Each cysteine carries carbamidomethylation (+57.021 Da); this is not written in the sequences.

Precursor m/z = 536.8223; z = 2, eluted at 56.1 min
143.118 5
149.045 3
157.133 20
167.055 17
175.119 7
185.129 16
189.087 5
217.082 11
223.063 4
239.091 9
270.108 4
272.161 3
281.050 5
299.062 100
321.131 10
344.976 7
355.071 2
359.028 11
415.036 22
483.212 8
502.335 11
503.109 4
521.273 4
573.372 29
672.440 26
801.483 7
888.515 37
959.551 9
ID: LASQ[Deamidated]VATLLR
P(correct): 0.99
Mods: deamidation on Q4
Chemical formula: C47H85N13O15
Theoretical neutral mass: 1071.6288 Da
Matched intensity: 45%
Bond coverage: 7 of 9
Assigned peaks: 157.133 is a2 | 175.119 is y1 | 185.129 is b2 | 189.087 is int(SQ[Deamidated]-CO) | 217.082 is int(SQ[Deamidated]) | 272.161 is b3 | 502.335 is y4 | 573.372 is y5 | 672.440 is y6 | 801.483 is y7 | 888.515 is y8 | 959.551 is y9

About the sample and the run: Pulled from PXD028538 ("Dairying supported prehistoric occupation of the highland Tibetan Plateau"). Sample conditions: extract: SP3 protein extraction, tryptic peptides. Peptides were produced with trypsin as the protease. Instrument | Q Exactive.